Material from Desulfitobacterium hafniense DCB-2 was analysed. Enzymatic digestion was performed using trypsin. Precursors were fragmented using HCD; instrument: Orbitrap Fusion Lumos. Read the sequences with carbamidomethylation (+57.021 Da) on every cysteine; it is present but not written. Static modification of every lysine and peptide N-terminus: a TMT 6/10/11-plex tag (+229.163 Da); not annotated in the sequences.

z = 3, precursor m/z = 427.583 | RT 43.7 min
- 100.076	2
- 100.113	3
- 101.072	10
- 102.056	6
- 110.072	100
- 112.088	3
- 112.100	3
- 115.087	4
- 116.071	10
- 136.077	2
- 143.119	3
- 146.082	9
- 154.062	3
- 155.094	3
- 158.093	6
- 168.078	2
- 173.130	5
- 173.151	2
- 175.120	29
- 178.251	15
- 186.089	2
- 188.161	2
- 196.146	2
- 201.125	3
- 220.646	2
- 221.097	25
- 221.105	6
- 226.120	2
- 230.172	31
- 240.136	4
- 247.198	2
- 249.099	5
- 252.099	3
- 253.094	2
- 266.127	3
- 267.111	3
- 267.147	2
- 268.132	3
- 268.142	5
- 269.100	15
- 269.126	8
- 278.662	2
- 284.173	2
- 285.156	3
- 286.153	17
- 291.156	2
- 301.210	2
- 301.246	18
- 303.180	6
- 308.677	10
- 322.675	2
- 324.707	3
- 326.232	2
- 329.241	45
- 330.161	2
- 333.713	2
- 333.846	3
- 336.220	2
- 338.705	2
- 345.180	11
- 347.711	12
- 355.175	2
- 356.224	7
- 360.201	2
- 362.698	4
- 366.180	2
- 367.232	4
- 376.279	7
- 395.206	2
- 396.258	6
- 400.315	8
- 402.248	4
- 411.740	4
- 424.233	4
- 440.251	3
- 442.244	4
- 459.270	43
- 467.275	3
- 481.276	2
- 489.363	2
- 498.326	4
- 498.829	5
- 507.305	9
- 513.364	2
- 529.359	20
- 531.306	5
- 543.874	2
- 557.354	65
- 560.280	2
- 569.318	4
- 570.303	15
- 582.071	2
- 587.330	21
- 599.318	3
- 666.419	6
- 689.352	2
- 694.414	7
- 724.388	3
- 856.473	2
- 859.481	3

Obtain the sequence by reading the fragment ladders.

For precursor m/z 427.583 and charge 3+: neutral mass 1279.727 Da.

y series, C-terminal end first, starting from the mass of water plus a proton (19.018):
y1 175.120: +156.102 = R
y2 303.180: +128.060 = Q
y3 402.248: +99.068 = V
y4 459.270: +57.022 = G
y5 587.330: +128.060 = Q
y6 724.388: +137.058 = H
End of the y ladder to MH+: 556.35 = an unresolved gap

Reading the b ions from the N-terminus, with a proton (1.007) as the start:
b1 329.241: +328.234 = V with the terminal +229.16
b3 557.354: +228.113 = a gap (could be D + L/I, or E + V, or M + P, in either order)
b4 694.414: +137.060 = H

That gives V[228.113]HQGVQR; these steps do not settle the rest.

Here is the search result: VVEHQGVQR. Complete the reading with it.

Gap 228.113 -> VE (228.111)
The peptide's calculated mass is 1279.720 Da.

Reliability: 0.99
What each peak is:
| m/z | ion |
|---|---|
| 110.072 | imm(H) |
| 557.354 | b3+ |
| 329.241 | b1+ |
| 459.270 | y4+ |
| 230.172 | intact tag |
| 175.120 | y1+ |
| 587.330 | y5+ |
| 529.359 | a3+ |
| 301.246 | a1+ |
| 286.153 | y2-NH3+ |
| 570.303 | y5-NH3+ |
| 347.711 | b4++ |
| 101.072 | imm(Q) |
| 400.315 | a2+ |
| 694.414 | b4+ |
| 303.180 | y2+ |
| 102.056 | imm(E) |
| 158.093 | y1-NH3+ |
| 666.419 | a4+ |
| 249.099 | internal-EH-H2O |
| 402.248 | y3+ |
| 442.244 | y4-NH3+ |
| 411.740 | b5++ |
| 362.698 | y6++ |
| 112.088 | imm(R-NH3) |
| 266.127 | internal-HQ |
| 440.251 | b6++ |
| 267.111 | internal-EH |
| 724.388 | y6+ |
| 285.156 | internal-QGV |
| 186.089 | internal-QG |
| 366.180 | internal-VEH |
| 338.705 | b4-H2O++ |
| 481.276 | b7-NH3++ |